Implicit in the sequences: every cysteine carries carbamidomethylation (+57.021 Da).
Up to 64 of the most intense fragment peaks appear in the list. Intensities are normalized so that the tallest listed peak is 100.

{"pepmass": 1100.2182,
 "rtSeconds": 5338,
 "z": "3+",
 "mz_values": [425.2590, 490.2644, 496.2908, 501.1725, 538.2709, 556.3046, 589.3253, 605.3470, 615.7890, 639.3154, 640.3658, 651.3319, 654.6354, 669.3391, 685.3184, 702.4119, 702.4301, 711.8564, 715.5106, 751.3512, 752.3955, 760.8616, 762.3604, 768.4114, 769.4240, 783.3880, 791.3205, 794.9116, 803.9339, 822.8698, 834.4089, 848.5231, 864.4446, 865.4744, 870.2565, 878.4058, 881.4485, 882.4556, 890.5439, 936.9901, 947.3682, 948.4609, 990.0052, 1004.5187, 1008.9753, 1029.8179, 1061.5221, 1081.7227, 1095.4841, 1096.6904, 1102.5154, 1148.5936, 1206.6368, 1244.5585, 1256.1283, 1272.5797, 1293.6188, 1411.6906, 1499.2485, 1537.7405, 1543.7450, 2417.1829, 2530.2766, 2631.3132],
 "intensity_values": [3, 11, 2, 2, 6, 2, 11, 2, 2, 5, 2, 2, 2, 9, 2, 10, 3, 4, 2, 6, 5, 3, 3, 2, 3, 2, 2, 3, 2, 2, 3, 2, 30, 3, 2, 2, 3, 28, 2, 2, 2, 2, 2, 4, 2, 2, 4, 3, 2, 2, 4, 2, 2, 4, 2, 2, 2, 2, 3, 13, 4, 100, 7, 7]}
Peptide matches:
1) VNPIDETLPAQNIDIQQM(+15.99)GGPWYLVNAASK - fairly high
Mods: oxidation on M18; Chemical formula: C146H228N38O47S; Calculated monoisotopic mass: 3297.6340 Da; Precursor mass error: -0.4 ppm; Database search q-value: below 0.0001; Order not shown by the fragments: V1-E6, P9-Q16, Q17-W22, N26-K30
Peak identities: 490.2644 (y(5)); 589.3253 (y(6)); 702.4119 (y(7)); 865.4744 (y(8)); 1537.7405 (y(14)); 2417.1829 (y(22)); 2530.2766 (y(23)); 2631.3132 (y(24)); 882.4556 (b(8)); 760.8616 (y(14)-NH3 2+); 864.4446 (b(8)-H2O); 669.3391 (PIDETL internal)

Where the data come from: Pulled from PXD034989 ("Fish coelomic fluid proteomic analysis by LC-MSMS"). Proteolysis: trypsin. Acquired on timsTOF Pro.